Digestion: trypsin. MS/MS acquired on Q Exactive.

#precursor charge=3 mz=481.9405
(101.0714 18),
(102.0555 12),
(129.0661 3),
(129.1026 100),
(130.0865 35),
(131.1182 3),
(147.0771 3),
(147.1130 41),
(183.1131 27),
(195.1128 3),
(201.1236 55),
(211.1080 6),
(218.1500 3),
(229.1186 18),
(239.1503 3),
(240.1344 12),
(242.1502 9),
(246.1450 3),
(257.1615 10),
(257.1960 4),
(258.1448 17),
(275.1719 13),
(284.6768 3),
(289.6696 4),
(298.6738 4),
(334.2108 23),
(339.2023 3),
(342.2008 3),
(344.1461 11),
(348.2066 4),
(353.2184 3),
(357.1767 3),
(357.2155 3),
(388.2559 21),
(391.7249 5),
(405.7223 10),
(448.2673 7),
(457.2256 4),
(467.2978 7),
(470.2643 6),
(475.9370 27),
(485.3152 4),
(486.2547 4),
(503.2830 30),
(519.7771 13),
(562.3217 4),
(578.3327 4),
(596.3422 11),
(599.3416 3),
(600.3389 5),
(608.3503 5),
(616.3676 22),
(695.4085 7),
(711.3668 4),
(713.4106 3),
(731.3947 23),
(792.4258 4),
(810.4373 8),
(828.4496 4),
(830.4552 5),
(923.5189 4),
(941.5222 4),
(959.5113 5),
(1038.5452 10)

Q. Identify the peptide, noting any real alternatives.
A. EVKKEVDLDLQK (prob. 99%)

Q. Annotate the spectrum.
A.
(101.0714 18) immonium Q,
(102.0555 12) a1,
(129.0661 3) unassigned,
(129.1026 100) y1-H2O,
(130.0865 35) y1-NH3,
(131.1182 3) unassigned,
(147.0771 3) unassigned,
(147.1130 41) y1,
(183.1131 27) unassigned,
(195.1128 3) unassigned,
(201.1236 55) a2,
(211.1080 6) b2-H2O,
(218.1500 3) unassigned,
(229.1186 18) b2,
(239.1503 3) unassigned,
(240.1344 12) unassigned,
(242.1502 9) int. LQ,
(246.1450 3) unassigned,
(257.1615 10) y2-H2O,
(257.1960 4) int. KK,
(258.1448 17) y2-NH3,
(275.1719 13) y2,
(284.6768 3) unassigned,
(289.6696 4) unassigned,
(298.6738 4) b5-H2O(2+),
(334.2108 23) unassigned,
(339.2023 3) b3-H2O,
(342.2008 3) int. LDL,
(344.1461 11) int. EVD,
(348.2066 4) b6-H2O(2+),
(353.2184 3) unassigned,
(357.1767 3) int. DLQ,
(357.2155 3) b3,
(388.2559 21) y3,
(391.7249 5) unassigned,
(405.7223 10) b7-H2O(2+),
(448.2673 7) unassigned,
(457.2256 4) unassigned,
(467.2978 7) b4-H2O,
(470.2643 6) int. LDLQ,
(475.9370 27) prec-H2O(3+),
(485.3152 4) b4,
(486.2547 4) y4-NH3,
(503.2830 30) y4,
(519.7771 13) b9-H2O(2+),
(562.3217 4) unassigned,
(578.3327 4) unassigned,
(596.3422 11) b5-H2O,
(599.3416 3) y5-NH3,
(600.3389 5) unassigned,
(608.3503 5) y10(2+),
(616.3676 22) y5,
(695.4085 7) b6-H2O,
(711.3668 4) unassigned,
(713.4106 3) b6,
(731.3947 23) y6,
(792.4258 4) unassigned,
(810.4373 8) b7-H2O,
(828.4496 4) b7,
(830.4552 5) y7,
(923.5189 4) b8-H2O,
(941.5222 4) b8,
(959.5113 5) y8,
(1038.5452 10) b9-H2O

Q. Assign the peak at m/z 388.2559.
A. It is y3 at m/z 388.2559: the last 3 residues (LQK), charge 1+.

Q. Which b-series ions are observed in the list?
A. b2, b3, b4, b6, b7 and b8.

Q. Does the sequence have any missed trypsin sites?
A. It contains 2, located after K3 and K4.

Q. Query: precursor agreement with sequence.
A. The computed m/z is 481.9400; the error is therefore +1.1 ppm.